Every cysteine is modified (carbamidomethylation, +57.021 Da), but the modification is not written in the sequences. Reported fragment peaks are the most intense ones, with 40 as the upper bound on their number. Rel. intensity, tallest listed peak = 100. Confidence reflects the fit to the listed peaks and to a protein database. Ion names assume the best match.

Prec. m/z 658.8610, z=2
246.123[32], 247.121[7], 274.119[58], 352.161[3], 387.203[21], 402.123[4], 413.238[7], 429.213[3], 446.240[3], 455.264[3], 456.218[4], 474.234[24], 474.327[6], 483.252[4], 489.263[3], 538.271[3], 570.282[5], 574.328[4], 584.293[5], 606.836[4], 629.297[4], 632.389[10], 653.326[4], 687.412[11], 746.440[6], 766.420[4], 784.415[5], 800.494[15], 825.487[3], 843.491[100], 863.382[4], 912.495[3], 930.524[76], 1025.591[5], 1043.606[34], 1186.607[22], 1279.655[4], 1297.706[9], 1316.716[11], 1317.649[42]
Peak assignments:
474.327	y4
746.440	y7
843.491	y8
930.524	y9
1043.606	y10
274.119	b2
387.203	b3
474.234	b4
825.487	y8-H2O
1025.591	y10-H2O
606.836	y11-NH3++
456.218	b4-H2O
246.123	a2
446.240	a4
1316.716	p
483.252	int(PNGTL)
Possible identities:
  SWISPNGTLTLK - very strong, 99%
Molecular formula: C60H97N15O18; Monoisotopic mass: 1315.7136 Da; Backbone bonds with an ion: 5 of 11; Precursor neutral mass: 1315.707 Da; Order not fixed by the main ion series: S1-W2, N6-T8, L9-K12
Probably mixed in: DGNDILLNATLR (2+, m/z 657.85): b4 402.123, y5 574.328, y6 687.412, y7 800.494

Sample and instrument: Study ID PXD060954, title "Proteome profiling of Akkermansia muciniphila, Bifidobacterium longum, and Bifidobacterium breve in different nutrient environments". Organism(s): Akkermansia muciniphila ATCC BAA-835. Recorded for this sample: strain: ATCC BAA-835; treatment: monoculture; medium: BHI base medium; material: cell pellet; time: 24 h. The protease used was trypsin. Source instrument: timsTOF Pro.